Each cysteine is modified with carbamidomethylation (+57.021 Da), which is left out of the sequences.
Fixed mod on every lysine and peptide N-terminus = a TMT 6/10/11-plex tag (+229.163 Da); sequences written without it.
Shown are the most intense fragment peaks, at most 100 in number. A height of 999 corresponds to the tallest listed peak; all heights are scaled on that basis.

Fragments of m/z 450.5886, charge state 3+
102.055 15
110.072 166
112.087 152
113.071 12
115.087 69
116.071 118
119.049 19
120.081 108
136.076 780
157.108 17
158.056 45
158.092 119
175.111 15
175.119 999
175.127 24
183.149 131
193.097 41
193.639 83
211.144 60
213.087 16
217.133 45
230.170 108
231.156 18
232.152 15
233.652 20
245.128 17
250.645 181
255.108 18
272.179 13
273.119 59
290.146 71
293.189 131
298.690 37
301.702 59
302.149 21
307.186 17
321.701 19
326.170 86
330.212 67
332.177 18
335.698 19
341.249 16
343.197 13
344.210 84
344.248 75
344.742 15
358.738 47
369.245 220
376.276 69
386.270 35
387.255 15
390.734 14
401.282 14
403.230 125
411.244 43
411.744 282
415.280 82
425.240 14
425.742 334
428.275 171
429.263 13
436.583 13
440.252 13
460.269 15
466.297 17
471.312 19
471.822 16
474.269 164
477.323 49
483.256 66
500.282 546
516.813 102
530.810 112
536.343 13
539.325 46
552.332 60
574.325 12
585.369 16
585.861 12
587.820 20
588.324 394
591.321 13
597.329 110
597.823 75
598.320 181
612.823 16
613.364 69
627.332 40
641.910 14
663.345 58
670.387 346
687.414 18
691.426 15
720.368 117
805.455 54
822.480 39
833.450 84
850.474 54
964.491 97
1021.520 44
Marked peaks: 175.119 [y(1) +R], 290.146 [y(2) +D], 403.230 [y(3) +L], 500.282 [y(4) +P], 250.645 [y(4)++], 663.345 [y(5) +Y], 332.177 [y(5)++], 720.368 [y(6) +G], 964.491 [y(8) +PF], 386.270 [b(1) +R], 193.639 [b(1)++], 687.414 [b(4) +PFG], 344.210 [b(4)++], 850.474 [b(5) +Y], 425.742 [b(5)++], 474.269 [b(6)++ +P], 530.810 [b(7)++ +L], 588.324 [b(8)++ +D], 157.108 [y(1)-H2O], 158.092 [y(1)-NH3], 273.119 [y(2)-NH3], 483.256 [y(4)-NH3], 466.297 [b(2)-NH3], 233.652 [b(2)-NH3++], 613.364 [b(3)-NH3], 307.186 [b(3)-NH3++], 670.387 [b(4)-NH3], 335.698 [b(4)-NH3++], 833.450 [b(5)-NH3], 822.480 [a(5)], 183.149 [int. PL-CO], 211.144 [int. PL], 217.133 [int. PF-CO], 245.128 [int. PF], 302.149 [int. PFG], 326.170 [int. PLD], 112.087 [immonium R-NH3], 120.081 [immonium F], 136.076 [immonium Y], 230.170 [cleaved tag]
Interpretation: RPFGYPLDR 0.99
Calculated mass: 1348.7455 Da
Matched intensity: 66%
Bond coverage: 7 of 8
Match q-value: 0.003
Neutral mass: 1348.744 Da

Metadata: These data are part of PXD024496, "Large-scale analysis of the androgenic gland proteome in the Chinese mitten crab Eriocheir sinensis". Biological source: Eriocheir sinensis. Experimental condition: material: androgenic gland. Protein digestion was performed with trypsin. Fragment spectra were generated by HCD and measured on Q Exactive HF.